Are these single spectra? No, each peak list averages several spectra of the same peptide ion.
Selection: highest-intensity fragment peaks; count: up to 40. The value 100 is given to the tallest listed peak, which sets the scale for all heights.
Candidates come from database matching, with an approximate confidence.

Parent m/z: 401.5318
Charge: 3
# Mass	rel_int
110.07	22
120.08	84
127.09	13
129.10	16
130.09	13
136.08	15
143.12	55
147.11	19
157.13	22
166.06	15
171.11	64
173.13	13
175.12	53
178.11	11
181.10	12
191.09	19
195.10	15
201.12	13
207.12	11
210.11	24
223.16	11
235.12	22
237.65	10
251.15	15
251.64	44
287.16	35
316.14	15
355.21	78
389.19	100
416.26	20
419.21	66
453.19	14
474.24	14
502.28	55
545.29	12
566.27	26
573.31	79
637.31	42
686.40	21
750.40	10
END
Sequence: M[+15.9949]APHIAFPM[+15.9949]R
Estimated confidence: high
Mods: oxidation on M1 and oxidation on M9
Elemental formula: C53H83N15O13S2
Theoretical neutral mass: 1201.5736 Da
Backbone bonds with an ion: 5 of 9
Protein's organism: Escherichia coli
Stretches of unproven order: M1-H4, P8-M9
Annotated peaks: y1 (175.12), y3 (419.21), y3++ (210.11), y6 (750.40), b4 (453.19), b5 (566.27), b6 (637.31), y3-CH4SO (355.21), y3-CH4SO++ (178.11), y4-CH4SO (502.28), y5-CH4SO (573.31), y6-CH4SO (686.40), b4-CH4SO (389.19), a2 (191.09), immonium H (110.07), immonium F (120.08)

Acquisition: The sample was sourced from Escherichia coli. The spectra were recorded with HCD fragmentation.